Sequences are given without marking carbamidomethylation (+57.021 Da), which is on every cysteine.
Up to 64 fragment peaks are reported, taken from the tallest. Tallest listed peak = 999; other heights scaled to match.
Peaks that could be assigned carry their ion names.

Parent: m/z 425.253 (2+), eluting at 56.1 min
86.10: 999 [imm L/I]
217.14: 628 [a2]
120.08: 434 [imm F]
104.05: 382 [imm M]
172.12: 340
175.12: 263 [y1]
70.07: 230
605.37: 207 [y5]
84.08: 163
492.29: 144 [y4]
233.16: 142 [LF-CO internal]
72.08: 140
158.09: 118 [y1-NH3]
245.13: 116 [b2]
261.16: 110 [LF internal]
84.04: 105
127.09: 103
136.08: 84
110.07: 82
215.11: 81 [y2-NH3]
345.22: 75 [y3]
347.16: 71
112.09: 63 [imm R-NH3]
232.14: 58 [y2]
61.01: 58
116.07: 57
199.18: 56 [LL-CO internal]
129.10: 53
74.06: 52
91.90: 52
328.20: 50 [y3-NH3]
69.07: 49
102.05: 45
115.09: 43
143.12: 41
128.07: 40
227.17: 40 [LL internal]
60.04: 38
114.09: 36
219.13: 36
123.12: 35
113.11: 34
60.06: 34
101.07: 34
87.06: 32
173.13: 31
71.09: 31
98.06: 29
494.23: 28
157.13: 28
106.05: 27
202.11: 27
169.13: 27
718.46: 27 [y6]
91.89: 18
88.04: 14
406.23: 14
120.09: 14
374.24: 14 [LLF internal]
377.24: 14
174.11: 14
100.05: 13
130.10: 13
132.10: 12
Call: MLLFLGR (prob. 0.99)
Modified residues: none; Chemical formula: C40H68N10O8S; Order taken from the database: none

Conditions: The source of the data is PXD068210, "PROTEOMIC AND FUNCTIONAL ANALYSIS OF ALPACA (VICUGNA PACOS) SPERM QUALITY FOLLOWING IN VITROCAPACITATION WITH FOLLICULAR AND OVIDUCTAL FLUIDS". Sample from Vicugna pacos. Fluids centrifuged and filtered; 20 µg protein run into 10% SDS-PAGE, Coomassie stained, lane excised, reduced, alkylated, trypsin in-gel digested, Zip-Tip C18 desalted; nanoLC (EASY-nLC 1000) on Q Exactive, data-dependent MS/MS. Sample details: material: follicular fluid; time: preovulatory (7-9 mm follicles). Protease for the digest: trypsin. Fragmentation: HCD; instrument: Q Exactive.